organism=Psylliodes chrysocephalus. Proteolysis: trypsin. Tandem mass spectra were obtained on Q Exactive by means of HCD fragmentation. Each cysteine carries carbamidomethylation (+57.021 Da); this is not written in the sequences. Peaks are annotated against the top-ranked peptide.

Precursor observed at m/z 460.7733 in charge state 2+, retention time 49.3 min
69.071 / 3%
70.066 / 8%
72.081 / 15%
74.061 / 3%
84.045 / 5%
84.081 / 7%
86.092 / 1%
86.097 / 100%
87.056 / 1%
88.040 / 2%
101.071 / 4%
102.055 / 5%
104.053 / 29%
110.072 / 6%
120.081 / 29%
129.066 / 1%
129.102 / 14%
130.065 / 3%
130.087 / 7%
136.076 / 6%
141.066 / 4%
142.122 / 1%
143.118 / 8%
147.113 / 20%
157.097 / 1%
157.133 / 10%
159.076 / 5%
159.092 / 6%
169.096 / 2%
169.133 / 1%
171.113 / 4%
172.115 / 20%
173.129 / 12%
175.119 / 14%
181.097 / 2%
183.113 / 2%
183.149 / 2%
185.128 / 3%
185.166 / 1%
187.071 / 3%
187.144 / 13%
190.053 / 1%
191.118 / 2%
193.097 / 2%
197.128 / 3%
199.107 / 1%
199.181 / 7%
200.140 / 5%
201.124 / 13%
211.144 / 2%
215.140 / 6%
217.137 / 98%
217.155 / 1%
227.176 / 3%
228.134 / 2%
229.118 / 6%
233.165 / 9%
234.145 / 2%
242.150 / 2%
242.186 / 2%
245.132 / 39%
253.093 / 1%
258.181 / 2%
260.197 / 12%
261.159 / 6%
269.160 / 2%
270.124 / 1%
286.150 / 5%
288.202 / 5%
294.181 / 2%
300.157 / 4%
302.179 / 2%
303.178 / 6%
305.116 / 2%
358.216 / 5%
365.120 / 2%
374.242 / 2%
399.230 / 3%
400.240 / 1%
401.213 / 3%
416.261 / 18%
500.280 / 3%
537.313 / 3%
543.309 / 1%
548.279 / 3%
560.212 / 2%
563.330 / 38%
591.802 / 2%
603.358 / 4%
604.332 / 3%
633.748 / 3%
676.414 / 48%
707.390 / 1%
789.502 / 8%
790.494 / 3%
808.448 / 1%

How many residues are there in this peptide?
The peptide has 7 residues.

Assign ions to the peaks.
y1 +R: 175.12
y2 +Q: 303.18
y3 +I: 416.26
y4 +F: 563.33
y5 +L: 676.41
y6 +L: 789.50
b2 +ML: 245.13
b3 +L: 358.22
y2-NH3: 286.15
a2: 217.14
int LL-CO: 199.18
int LL: 227.18
int LF-CO: 233.17
int IQ: 242.15
int LF: 261.16
int LLF: 374.24
immonium Q-NH3: 84.05
immonium L/I: 86.10
immonium Q: 101.07
immonium M: 104.05
immonium F: 120.08

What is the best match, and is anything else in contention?
MLLFIQR (high, 99%)

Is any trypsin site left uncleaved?
None were missed.